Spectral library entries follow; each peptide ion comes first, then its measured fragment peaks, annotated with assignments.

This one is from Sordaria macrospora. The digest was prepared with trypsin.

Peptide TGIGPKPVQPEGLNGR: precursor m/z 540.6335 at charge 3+
  120.081 Th / 0.056
  127.086 Th / 0.021 "internal GP-CO"
  129.102 Th / 0.212
  131.081 Th / 0.025 "a(2)"
  136.076 Th / 0.058
  147.113 Th / 0.068
  155.081 Th / 0.049 "internal GP"
  159.076 Th / 0.069 "b(2)"
  169.133 Th / 0.054 "internal PV-CO"
  171.113 Th / 0.038 "internal GI"
  173.129 Th / 0.034
  175.119 Th / 0.069 "y(1)"
  187.144 Th / 0.042
  197.129 Th / 0.047 "internal PV"
  199.107 Th / 0.081 "internal PE-CO"
  201.123 Th / 0.032
  226.154 Th / 0.120 "internal PK"
  227.102 Th / 0.051 "internal PE"
  259.164 Th / 0.054
  260.197 Th / 0.083
  265.165 Th / 0.029
  272.161 Th / 0.043 "b(3)"
  283.176 Th / 0.081 "internal GPK"
  285.227 Th / 0.033
  298.140 Th / 0.031
  301.791 Th / 0.025
  316.149 Th / 0.094
  325.187 Th / 0.068 "internal PVQ"
  346.182 Th / 0.026 "y(3)"
  372.198 Th / 0.026
  472.276 Th / 0.046
  479.300 Th / 0.068
  496.324 Th / 0.045
  516.288 Th / 0.338 "y(5)"
  550.332 Th / 0.038 "internal PKPVQ"
  554.328 Th / 0.025 "b(6)"
  585.363 Th / 0.038
  590.333 Th / 0.030
  592.385 Th / 0.024
  607.359 Th / 0.160
  615.273 Th / 0.044
  645.333 Th / 0.152 "y(6)"
  650.372 Th / 0.084
  651.376 Th / 0.236 "b(7)"
  722.451 Th / 0.022 "a(8)"
  725.368 Th / 0.032
  730.403 Th / 0.043
  731.378 Th / 0.023
  732.375 Th / 0.069
  742.384 Th / 1.000 "y(7)"
  750.449 Th / 0.157 "b(8)"
  764.461 Th / 0.022
  765.454 Th / 0.048
  767.471 Th / 0.026
  781.483 Th / 0.091
  788.405 Th / 0.020
  843.405 Th / 0.020
  853.421 Th / 0.032 "y(8)-NH3"
  878.507 Th / 0.077 "b(9)"
  880.482 Th / 0.083
  966.506 Th / 0.020
  967.530 Th / 0.082
  1050.536 Th / 0.038
  1066.562 Th / 0.094 "y(10)"
Chance of being right: 99%

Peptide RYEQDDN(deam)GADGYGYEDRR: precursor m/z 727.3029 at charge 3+
  157.104 Th / 0.048
  175.119 Th / 0.199 "y(1)"
  193.098 Th / 0.100
  197.343 Th / 0.021
  197.363 Th / 0.027
  223.627 Th / 0.092 "y(3)(2+)"
  313.207 Th / 0.029 "y(2)-H2O"
  314.196 Th / 0.027 "y(2)-NH3"
  320.173 Th / 0.021 "b(2)"
  331.220 Th / 0.926 "y(2)"
  436.189 Th / 0.017
  449.215 Th / 0.065 "b(3)"
  508.733 Th / 0.185
  547.649 Th / 0.019
  558.261 Th / 0.032 "y(4)-NH3"
  577.268 Th / 0.049 "b(4)"
  581.990 Th / 0.020
  630.277 Th / 0.189
  675.270 Th / 0.040 "b(5)-NH3"
  678.289 Th / 0.020 "y(12)-H2O(2+)"
  687.285 Th / 0.106 "y(12)(2+)"
  687.796 Th / 0.183
  692.299 Th / 0.373 "b(5)"
  721.322 Th / 0.025 "y(5)-NH3"
  721.632 Th / 0.060 "parent-NH3(3+)"
  721.955 Th / 0.036
  735.337 Th / 0.038
  744.795 Th / 0.024 "y(13)(2+)"
  745.308 Th / 0.030
  774.182 Th / 0.021
  778.349 Th / 0.322 "y(6)-NH3"
  790.299 Th / 0.078 "b(6)-NH3"
  807.327 Th / 0.610 "b(6)"
  825.331 Th / 0.191
  905.323 Th / 0.091 "b(7)-NH3"
  922.352 Th / 1.000 "b(7)"
  979.382 Th / 0.047 "b(8)"
  980.367 Th / 0.033
  998.435 Th / 0.037 "y(8)-NH3"
  1012.893 Th / 0.128
  1015.460 Th / 0.950 "y(8)"
  1148.421 Th / 0.076 "b(10)-NH3"
  1165.435 Th / 0.787 "b(10)"
  1222.440 Th / 0.118 "b(11)"
  1258.542 Th / 0.499 "y(11)"
  1539.349 Th / 0.032
  1568.347 Th / 0.030
  1848.623 Th / 0.068
  1849.685 Th / 0.421 "b(16)"
  1918.142 Th / 0.033
Chance of being right: 99%

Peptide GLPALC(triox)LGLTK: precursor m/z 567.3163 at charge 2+
  84.081 Th / 0.042 "imm(K-NH3)"
  86.097 Th / 0.179 "imm(L/I)"
  129.102 Th / 0.079 "y(1)-H2O"
  130.086 Th / 0.051 "y(1)-NH3"
  141.102 Th / 0.059 "internal PA-CO"
  143.118 Th / 0.466 "a(2)"
  147.113 Th / 0.149 "y(1)"
  157.133 Th / 0.014 "internal AL-CO"
  169.097 Th / 0.160 "internal PA"
  171.112 Th / 0.108 "b(2)"
  185.129 Th / 0.017 "internal AL"
  226.118 Th / 0.013
  230.150 Th / 0.067 "y(2)-H2O"
  248.160 Th / 0.416 "y(2)"
  254.187 Th / 0.015
  268.165 Th / 0.044 "b(3)"
  272.161 Th / 0.014 "internal GLT"
  282.181 Th / 0.209 "internal LPA"
  311.207 Th / 0.023 "a(4)"
  325.223 Th / 0.386
  339.202 Th / 0.091 "b(4)"
  351.202 Th / 0.126
  361.245 Th / 0.125 "y(3)"
  371.238 Th / 0.023
  383.231 Th / 0.010
  400.256 Th / 0.059 "y(4)-H2O"
  418.266 Th / 1.000 "y(4)"
  424.291 Th / 0.044 "a(5)"
  433.174 Th / 0.296 "internal PALC(triox)"
  447.232 Th / 0.025
  452.286 Th / 0.044 "b(5)"
  464.286 Th / 0.135
  473.255 Th / 0.018 "y(9)-H2O(2+)"
  490.194 Th / 0.045
  495.328 Th / 0.017
  513.337 Th / 0.019 "y(5)-H2O"
  518.265 Th / 0.072
  521.305 Th / 0.030
  531.350 Th / 0.332 "y(5)"
  546.259 Th / 0.131 "internal PALC(triox)L"
  575.285 Th / 0.027 "a(6)"
  578.272 Th / 0.029
  600.371 Th / 0.015
  603.280 Th / 0.156 "b(6)"
  664.331 Th / 0.018 "y(6)-H2O"
  682.342 Th / 0.106 "y(6)"
  691.354 Th / 0.022
  795.427 Th / 0.020 "y(7)"
  866.473 Th / 0.010
  963.516 Th / 0.112 "y(9)"
Chance of being right: 90%

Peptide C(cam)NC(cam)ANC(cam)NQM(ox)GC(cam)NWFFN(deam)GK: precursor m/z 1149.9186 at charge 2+
  159.091 Th / 0.017 "imm(W)"
  184.071 Th / 0.031
  186.123 Th / 0.066 "y(2)-H2O"
  187.108 Th / 0.018 "y(2)-NH3"
  196.423 Th / 0.066
  204.134 Th / 0.588 "y(2)"
  230.059 Th / 0.086
  232.075 Th / 0.018 "internal C(cam)A"
  257.067 Th / 0.016 "b(2)-H2O"
  258.055 Th / 0.031 "b(2)-NH3"
  267.146 Th / 0.014
  273.158 Th / 0.021
  275.080 Th / 0.314 "b(2)"
  283.137 Th / 0.022
  292.105 Th / 0.046
  301.150 Th / 0.089 "y(3)-H2O"
  302.133 Th / 0.026 "y(3)-NH3"
  319.161 Th / 1.000 "y(3)"
  327.074 Th / 0.117
  334.155 Th / 0.015 "internal WF"
  344.100 Th / 0.086
  346.117 Th / 0.073 "internal NC(cam)A"
  356.099 Th / 0.022
  370.116 Th / 0.021
  403.139 Th / 0.016 "internal C(cam)NQ"
  407.118 Th / 0.033 "a(3)"
  415.138 Th / 0.142
  418.083 Th / 0.042 "b(3)-NH3"
  435.111 Th / 0.293 "b(3)"
  448.217 Th / 0.164 "y(4)-H2O"
  460.157 Th / 0.016 "internal NC(cam)AN"
  466.229 Th / 0.675 "y(4)"
  489.125 Th / 0.023 "b(4)-NH3"
  506.146 Th / 0.097 "b(4)"
  558.143 Th / 0.019
  595.283 Th / 0.052
  603.162 Th / 0.090 "b(5)-NH3"
  613.297 Th / 0.439 "y(5)"
  620.190 Th / 0.136 "b(5)"
  672.178 Th / 0.026
  731.229 Th / 0.020
  759.253 Th / 0.016
  763.192 Th / 0.037 "b(6)-NH3"
  780.220 Th / 0.027 "b(6)"
  799.372 Th / 0.134 "y(6)"
  877.252 Th / 0.021
  894.252 Th / 0.037 "b(7)"
  913.413 Th / 0.094 "y(7)"
  1005.294 Th / 0.035 "b(8)-NH3"
  1006.287 Th / 0.040
  1070.358 Th / 0.022
  1074.422 Th / 0.034
  1113.438 Th / 0.023 "y(9)-NH3"
  1130.473 Th / 0.250 "y(9)"
  1213.491 Th / 0.121
  1277.489 Th / 0.118 "y(10)"
  1388.520 Th / 0.062 "y(11)-NH3"
  1456.604 Th / 0.039
  1616.644 Th / 0.021
  1680.631 Th / 0.030
  1730.658 Th / 0.094
  1794.660 Th / 0.030
  1801.657 Th / 0.030
  1864.721 Th / 0.028 "y(15)"
Chance of being right: 99%

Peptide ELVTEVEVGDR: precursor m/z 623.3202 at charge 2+
  86.096 Th / 0.064 "imm(L/I)"
  102.055 Th / 0.018 "a(1)"
  120.081 Th / 0.013
  126.478 Th / 0.017
  141.065 Th / 0.010
  173.129 Th / 0.046 "internal VT-CO"
  175.119 Th / 0.175 "y(1)"
  183.113 Th / 0.039 "internal VT-H2O"
  197.128 Th / 0.085
  201.123 Th / 0.089 "internal VT"
  203.103 Th / 0.049 "internal TE-CO"
  213.087 Th / 0.058 "internal TE-H2O"
  215.139 Th / 0.521 "a(2)"
  223.923 Th / 0.011
  225.123 Th / 0.136 "b(2)-H2O"
  229.118 Th / 0.013 "internal EV"
  231.098 Th / 0.100 "internal TE"
  243.134 Th / 0.522 "b(2)"
  290.147 Th / 0.019 "y(2)"
  296.197 Th / 0.069
  301.793 Th / 0.021
  312.155 Th / 0.032 "internal VTE-H2O"
  324.192 Th / 0.058 "b(3)-H2O"
  330.166 Th / 0.038 "internal VTE"
  342.201 Th / 0.045 "b(3)"
  347.167 Th / 0.142 "y(3)"
  407.229 Th / 0.138
  425.239 Th / 0.081 "b(4)-H2O"
  446.235 Th / 0.208 "y(4)"
  455.214 Th / 0.012
  459.209 Th / 0.023 "internal TEVE"
  536.267 Th / 0.068
  554.279 Th / 0.035 "b(5)-H2O"
  557.268 Th / 0.027 "y(5)-H2O"
  558.260 Th / 0.017
  575.279 Th / 0.306 "y(5)"
  674.347 Th / 0.547 "y(6)"
  785.377 Th / 0.050 "y(7)-H2O"
  803.391 Th / 0.351 "y(7)"
  860.416 Th / 0.016
  886.422 Th / 0.031 "y(8)-H2O"
  904.438 Th / 1.000 "y(8)"
  985.503 Th / 0.017 "y(9)-H2O"
  1003.512 Th / 0.391 "y(9)"
  1139.336 Th / 0.015
Chance of being right: 99%

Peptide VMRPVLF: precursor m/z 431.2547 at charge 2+
  70.065 Th / 0.093 "imm(P)"
  72.082 Th / 0.325 "imm(V)"
  86.097 Th / 1.000 "imm(L/I)"
  104.053 Th / 0.014 "imm(M)"
  112.087 Th / 0.020 "imm(R-NH3)"
  120.081 Th / 0.798 "imm(F)"
  129.102 Th / 0.021
  136.076 Th / 0.013
  149.061 Th / 0.024
  155.118 Th / 0.123
  166.086 Th / 0.894 "y(1)"
  169.133 Th / 0.049 "internal PV-CO"
  173.129 Th / 0.010
  175.120 Th / 0.011
  197.095 Th / 0.034
  197.128 Th / 0.055 "internal PV"
  203.121 Th / 0.120 "a(2)"
  215.139 Th / 0.042
  228.642 Th / 0.026
  231.117 Th / 0.030 "b(2)"
  242.638 Th / 0.010 "b(4)(2+)"
  243.134 Th / 0.015
  271.122 Th / 0.011
  278.175 Th / 0.296
  279.170 Th / 0.083 "y(2)"
  292.173 Th / 0.037 "b(5)(2+)"
  310.212 Th / 0.013 "internal PVL"
  325.234 Th / 0.018
  334.716 Th / 0.066
  359.223 Th / 0.013 "a(3)"
  361.025 Th / 0.028
  387.218 Th / 0.170 "b(3)"
  413.077 Th / 0.134
  438.319 Th / 0.011
  456.276 Th / 0.040 "a(4)"
  475.296 Th / 0.014 "y(4)"
  484.270 Th / 0.041 "b(4)"
  555.344 Th / 0.350 "a(5)"
  582.355 Th / 0.035
  583.338 Th / 0.719 "b(5)"
  597.351 Th / 0.016
  619.359 Th / 0.037
  631.392 Th / 0.114 "y(5)"
  652.439 Th / 0.012
  668.428 Th / 0.429 "a(6)"
  696.423 Th / 0.312 "b(6)"
  762.432 Th / 0.092 "y(6)"
Chance of being right: 98%